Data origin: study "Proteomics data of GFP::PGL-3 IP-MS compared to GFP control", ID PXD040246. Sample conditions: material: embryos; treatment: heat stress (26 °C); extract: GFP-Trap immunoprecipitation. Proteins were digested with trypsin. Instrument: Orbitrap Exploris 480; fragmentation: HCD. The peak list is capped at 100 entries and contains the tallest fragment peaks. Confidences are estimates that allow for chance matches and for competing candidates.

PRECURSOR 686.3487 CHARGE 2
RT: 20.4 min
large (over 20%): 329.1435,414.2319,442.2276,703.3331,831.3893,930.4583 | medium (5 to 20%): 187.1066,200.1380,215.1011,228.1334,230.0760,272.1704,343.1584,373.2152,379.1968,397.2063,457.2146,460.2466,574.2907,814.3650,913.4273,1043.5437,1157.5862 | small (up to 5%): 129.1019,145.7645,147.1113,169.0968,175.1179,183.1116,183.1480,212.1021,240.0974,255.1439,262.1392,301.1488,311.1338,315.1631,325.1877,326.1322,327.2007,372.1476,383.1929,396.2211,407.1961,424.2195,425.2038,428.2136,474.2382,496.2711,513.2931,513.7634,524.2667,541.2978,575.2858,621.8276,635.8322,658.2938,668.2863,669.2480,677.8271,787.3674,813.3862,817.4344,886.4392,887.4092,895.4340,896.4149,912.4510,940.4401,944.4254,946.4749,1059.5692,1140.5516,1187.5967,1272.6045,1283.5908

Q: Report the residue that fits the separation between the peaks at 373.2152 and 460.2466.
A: The gap comes to 87.0314. The residue that fits is serine (S), residue mass 87.0320.

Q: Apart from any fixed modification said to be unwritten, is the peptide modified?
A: No, none to report.

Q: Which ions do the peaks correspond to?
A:
* 175.1179 = y1+ +R
* 272.1704 = y2+ +P
* 373.2152 = y3+ +T
* 460.2466 = y4+ +S
* 574.2907 = y5+ +N
* 703.3331 = y6+ +E
* 831.3893 = y7+ +Q
* 930.4583 = y8+ +V
* 1043.5437 = y9+ +I
* 1157.5862 = y10+ +N
* 1272.6045 = y11+ +D
* 215.1011 = b2+ +VD
* 329.1435 = b3+ +N
* 442.2276 = b4+ +I
* 541.2978 = b5+ +V
* 255.1439 = y2-NH3+
* 813.3862 = y7-H2O+
* 814.3650 = y7-NH3+
* 407.1961 = y7-H2O++
* 913.4273 = y8-NH3+
* 457.2146 = y8-NH3++
* 513.7634 = y9-NH3++
* 1140.5516 = y10-NH3+
* 311.1338 = b3-H2O+
* 424.2195 = b4-H2O+
* 425.2038 = b4-NH3+
* 524.2667 = b5-NH3+
* 187.1066 = a2+
* 301.1488 = a3+
* 414.2319 = a4+
* 677.8271 = parent-NH3++
* 200.1380 = int. NI-CO
* 228.1334 = int. NI
* 230.0760 = int. DN
* 327.2007 = int. NIV
* 343.1584 = int. DNI
* 372.1476 = int. QEN

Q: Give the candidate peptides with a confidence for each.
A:
1) VDNIVQENSTPR - 99%

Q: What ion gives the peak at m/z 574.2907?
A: m/z 574.2907 represents y5+, namely the last 5 residues (NSTPR), charge 1+.

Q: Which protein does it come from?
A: Dicer-related helicase (drh-1, G5EDI8), residues 264 to 275.